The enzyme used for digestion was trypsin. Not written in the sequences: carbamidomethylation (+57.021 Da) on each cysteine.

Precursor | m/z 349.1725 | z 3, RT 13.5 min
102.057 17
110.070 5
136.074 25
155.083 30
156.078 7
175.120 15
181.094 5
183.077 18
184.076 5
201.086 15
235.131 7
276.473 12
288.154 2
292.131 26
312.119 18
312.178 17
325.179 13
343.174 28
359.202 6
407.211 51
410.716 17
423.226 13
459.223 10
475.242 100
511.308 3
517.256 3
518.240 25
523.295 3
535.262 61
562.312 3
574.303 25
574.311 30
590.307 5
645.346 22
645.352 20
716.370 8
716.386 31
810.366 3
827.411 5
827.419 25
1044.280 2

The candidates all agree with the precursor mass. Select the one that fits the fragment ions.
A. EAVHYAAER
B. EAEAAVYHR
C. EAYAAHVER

B, EAEAAVYHR. The b and y ion matches total 2 for A, 7 for B and 2 for C.

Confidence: near certain
Fragment matches:
175.12  y1
312.18  y2
475.24  y3
574.31  y4
645.35  y5
716.39  y6
201.09  b2
827.42  y7-H2O
183.08  b2-H2O
312.12  b3-H2O
102.06  a1
343.17  precursor-H2O^3
110.07  imm H
136.07  imm Y